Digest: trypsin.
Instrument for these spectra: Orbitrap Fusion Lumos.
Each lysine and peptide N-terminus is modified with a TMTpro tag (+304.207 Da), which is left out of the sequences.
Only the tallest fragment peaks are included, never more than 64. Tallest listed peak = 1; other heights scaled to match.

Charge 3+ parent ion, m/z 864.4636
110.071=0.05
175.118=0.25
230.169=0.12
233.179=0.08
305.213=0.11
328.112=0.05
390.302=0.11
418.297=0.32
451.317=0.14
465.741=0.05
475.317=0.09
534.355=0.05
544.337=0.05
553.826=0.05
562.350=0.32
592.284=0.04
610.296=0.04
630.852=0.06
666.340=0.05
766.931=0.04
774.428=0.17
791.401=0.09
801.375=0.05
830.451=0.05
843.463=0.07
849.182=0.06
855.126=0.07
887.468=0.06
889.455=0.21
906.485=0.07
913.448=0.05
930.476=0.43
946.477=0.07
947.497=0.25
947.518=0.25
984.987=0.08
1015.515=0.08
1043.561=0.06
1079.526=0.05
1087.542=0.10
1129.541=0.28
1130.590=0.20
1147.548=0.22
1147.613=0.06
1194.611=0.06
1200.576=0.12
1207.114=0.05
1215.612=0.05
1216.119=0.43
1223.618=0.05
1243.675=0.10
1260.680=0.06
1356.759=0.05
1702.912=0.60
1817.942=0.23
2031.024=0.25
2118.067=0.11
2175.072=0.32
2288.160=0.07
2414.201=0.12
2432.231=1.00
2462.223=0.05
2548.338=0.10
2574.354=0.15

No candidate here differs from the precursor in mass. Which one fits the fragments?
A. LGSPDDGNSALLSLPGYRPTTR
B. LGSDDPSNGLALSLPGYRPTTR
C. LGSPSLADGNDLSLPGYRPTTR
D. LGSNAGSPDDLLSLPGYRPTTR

Candidate A: LGSPDDGNSALLSLPGYRPTTR. Matches among the b and y ions: 15 for A, 12 for B, 9 for C and 9 for D.

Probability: 99%
Assigned peaks:
| m/z | ion |
|---|---|
| 175.118 | y1 |
| 305.213 | cleaved tag |
| 328.112 | int. PDD |
| 390.302 | a1 |
| 418.297 | b1 |
| 465.741 | y8-NH3^2 |
| 475.317 | b2 |
| 534.355 | a3 |
| 544.337 | b3-H2O |
| 562.350 | b3 |
| 630.852 | y11^2 |
| 774.428 | b5 |
| 889.455 | b6 |
| 930.476 | y8-NH3 |
| 946.477 | b7 |
| 947.497 | y8 |
| 1015.515 | y19^2 |
| 1043.561 | y9-NH3 |
| 1087.542 | y21^2 |
| 1129.541 | b9-H2O |
| 1130.590 | y10-NH3 |
| 1147.548 | b9 |
| 1147.613 | y10 |
| 1200.576 | b10-H2O |
| 1243.675 | y11-NH3 |
| 1356.759 | y12-NH3 |
| 1702.912 | y16 |
| 1817.942 | y17 |